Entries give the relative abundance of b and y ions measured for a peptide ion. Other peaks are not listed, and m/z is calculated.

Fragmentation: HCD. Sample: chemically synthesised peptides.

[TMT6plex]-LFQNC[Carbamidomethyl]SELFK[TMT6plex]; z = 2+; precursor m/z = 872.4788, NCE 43
343.2543 999 (b1+); 376.2757 689 (y1+); 490.3227 490 (b2+); 523.3442 420 (y2+); 618.3813 320 (b3+); 1108.5294 270 (b7+)
636.4282 210 (y3+); 732.4242 190 (b4+); 852.5028 130 (y5+); 892.4548 120 (b5+); 979.4869 120 (b6+); 1012.5335 90 (y6+)
765.4708 80 (y4+); 1126.5764 60 (y7+); 1401.7034 60 (y9+)

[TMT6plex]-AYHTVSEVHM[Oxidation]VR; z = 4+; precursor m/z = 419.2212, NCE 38
464.2707 999 (b2+); 301.2073 619 (b1+); 175.1190 420 (y1+); 351.6923 360 (b4++); 301.1684 270 (b3++); 274.1874 250 (y2+)
421.2228 190 (y3+); 601.3296 180 (b3+); 279.6445 170 (y4++); 509.2638 150 (b7++); 558.2817 140 (y4+); 329.1787 110 (y5++)
444.7425 90 (b6++); 437.2160 70 (y7++); 657.3501 60 (y5+); 873.4247 60 (y7+); 702.3773 50 (b4+); 558.7980 40 (b8++)
1017.5203 30 (b7+)

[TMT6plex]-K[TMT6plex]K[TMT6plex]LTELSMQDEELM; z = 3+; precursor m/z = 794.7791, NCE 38
931.5549 999 (b10++); 744.4918 869 (b7++); 644.4338 659 (b5++); 700.9758 460 (b6++); 150.0583 360 (y1+); 810.0121 360 (b8++)
996.0762 340 (b11++); 874.0414 280 (b9++); 263.1424 250 (y2+); 587.4281 200 (b1+); 1060.5974 150 (b12++); 529.3887 140 (b3++)
579.9125 110 (b4++); 294.2177 80 (b1++); 472.8466 60 (b2++)

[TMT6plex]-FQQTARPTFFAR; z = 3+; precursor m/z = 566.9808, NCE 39
738.3933 999 (y6+); 175.1190 799 (y1+); 653.8589 400 (b9++); 727.3931 400 (b10++); 505.2972 370 (b2+); 481.2745 300 (b6++)
633.3558 260 (b3+); 762.9117 230 (b11++); 377.2386 200 (b1+); 580.3247 170 (b8++); 641.3406 160 (y5+); 805.4406 160 (b5+)
734.4034 150 (b4+); 661.8518 140 (y11++); 540.2929 130 (y4+); 369.7003 110 (y6++); 393.2245 90 (y3+); 483.2694 70 (y8++)
533.7933 50 (y9++); 246.1561 30 (y2+)

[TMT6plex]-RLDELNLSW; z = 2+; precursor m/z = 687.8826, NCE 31
485.7796 999 (b6++); 585.8376 819 (b8++); 542.3217 579 (b7++); 970.5519 470 (b6+); 292.1292 370 (y2+); 205.0972 270 (y1+)
614.3823 210 (b3+); 1083.6360 200 (b7+); 1170.6680 160 (b8+); 372.2161 110 (b4++); 743.4249 100 (b4+); 856.5090 100 (b5+)
428.7581 70 (b5++); 386.2713 30 (b1+); 405.2133 10 (y3+); 499.3554 10 (b2+)

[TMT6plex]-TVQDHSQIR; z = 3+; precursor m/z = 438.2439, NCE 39
503.2936 999 (y4+); 673.3718 683 (b4+); 430.2863 484 (b2+); 331.2179 463 (b1+); 175.1190 315 (y1+); 640.3525 263 (y5+)
558.3448 210 (b3+); 416.2616 179 (y3+); 320.6799 158 (y5++); 288.2030 116 (y2+); 405.7190 116 (b5++); 513.2643 105 (b7++)
755.3795 95 (y6+); 449.2350 84 (b6++); 883.4380 42 (y7+); 378.1934 21 (y6++); 491.7569 21 (y8++)

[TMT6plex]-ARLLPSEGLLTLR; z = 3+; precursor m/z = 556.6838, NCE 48
175.1190 999 (y1+); 229.1579 918 (b2++); 527.3163 607 (b8++); 498.8056 351 (b7++); 301.2073 297 (b1+); 985.5677 297 (y9+)
1053.6254 297 (b8+); 672.4403 270 (y6+); 888.5149 243 (y8+); 389.2507 162 (y3+); 502.3347 149 (y4+); 457.3084 135 (b2+)
288.2030 122 (y2+); 434.2843 108 (b6++); 583.8584 108 (b9++); 801.4828 108 (y7+); 996.6039 108 (b7+); 342.2419 95 (b4++)
683.4766 81 (b4+); 285.6999 67 (b3++); 390.7683 67 (b5++); 1098.6517 54 (y10+); 615.4188 40 (y5+); 867.5613 40 (b6+)
1166.7095 40 (b9+)

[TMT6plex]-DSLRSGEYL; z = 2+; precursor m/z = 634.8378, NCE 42
924.4785 999 (y8+); 345.1971 849 (b1+); 487.7589 839 (b7++); 432.2292 719 (b2+); 545.3132 679 (b3+); 295.1652 569 (y2+)
351.2108 460 (b4++); 132.1019 320 (y1+); 569.2905 230 (b8++); 423.2375 130 (b6++); 724.3624 130 (y6+); 837.4465 110 (y7+)
974.5104 80 (b7+); 394.7268 60 (b5++); 701.4144 40 (b4+)

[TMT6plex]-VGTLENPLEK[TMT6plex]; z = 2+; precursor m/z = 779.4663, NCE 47
487.3078 999 (b3+); 386.2601 629 (b2+); 329.2386 599 (b1+); 376.2757 589 (y1+); 729.4344 400 (b5+); 600.3918 360 (b4+)
715.4551 360 (y4+); 505.3183 330 (y2+); 843.4774 290 (b6+); 618.4024 100 (y3+); 829.4981 40 (y5+); 940.5301 40 (b7+)
958.5406 20 (y6+)

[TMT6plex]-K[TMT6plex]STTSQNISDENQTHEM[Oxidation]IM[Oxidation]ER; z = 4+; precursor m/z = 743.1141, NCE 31
760.9197 999 (b10++); 659.8902 619 (b8++); 603.3481 599 (b7++); 825.4410 569 (b11++); 882.4624 380 (b12++); 753.7133 370 (b16+++)
946.4917 330 (b13++); 489.2126 310 (y7++); 703.4062 280 (b9++); 710.6991 280 (b15+++); 725.3085 270 (y11++); 175.1190 240 (y1+)
840.3590 230 (y6+); 997.0156 220 (b14++); 546.3267 210 (b6++); 802.7251 180 (b17+++); 977.4179 180 (y7+); 1078.4656 180 (y8+)
539.7365 170 (y8++); 438.7814 130 (b4++); 660.7872 120 (y10++); 932.4458 110 (b20+++); 564.2810 100 (y4+); 889.4316 100 (b19+++)
388.2575 80 (b3++); 482.2974 70 (b5++); 603.7657 70 (y9++); 304.1616 60 (y2+)

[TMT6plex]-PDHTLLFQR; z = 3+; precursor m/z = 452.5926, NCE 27
340.6819 999 (b4++); 563.3300 899 (y4+); 290.1581 689 (b3++); 450.2459 659 (y3+); 442.2499 559 (b2+); 676.4141 460 (y5+)
397.2239 280 (b5++); 579.3088 270 (b3+); 777.4617 170 (y6+); 175.1190 130 (y1+); 453.7660 130 (b6++); 303.1775 90 (y2+)
457.7640 50 (y7++); 680.3565 50 (b4+); 389.2345 40 (y6++); 591.3295 30 (b8++); 282.1686 20 (y4++); 338.7107 20 (y5++)
527.3002 20 (b7++); 793.4406 20 (b5+); 225.6266 10 (y3++)

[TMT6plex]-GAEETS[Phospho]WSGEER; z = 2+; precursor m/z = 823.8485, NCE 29
304.1616 999 (y2+); 175.1190 699 (y1+); 763.3369 689 (y6+); 616.3140 480 (b4+); 487.2714 370 (b3+); 490.2256 330 (y4+)
577.2576 300 (y5+); 358.2288 220 (b2+); 717.3616 190 (b5+); 287.1917 120 (b1+); 433.2041 70 (y3+)

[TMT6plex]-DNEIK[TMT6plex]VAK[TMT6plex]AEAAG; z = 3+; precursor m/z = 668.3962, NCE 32
708.4529 999 (y10++); 579.3502 793 (b6++); 529.8160 764 (b5++); 345.1971 705 (b1+); 588.2827 705 (b3+); 829.9957 617 (y12++)
846.4882 500 (y7+); 651.9109 441 (y9++); 614.8687 382 (b7++); 775.4511 206 (y6+); 701.3668 176 (b4+); 945.5566 147 (y8+)
459.2401 118 (b2+); 772.9742 118 (y11++)

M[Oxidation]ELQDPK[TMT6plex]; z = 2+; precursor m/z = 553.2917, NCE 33
473.3285 999 (y2+); 390.1693 260 (b3+); 277.0853 200 (b2+); 716.4140 170 (y4+); 588.3555 150 (y3+); 829.4981 110 (y5+)
376.2757 100 (y1+)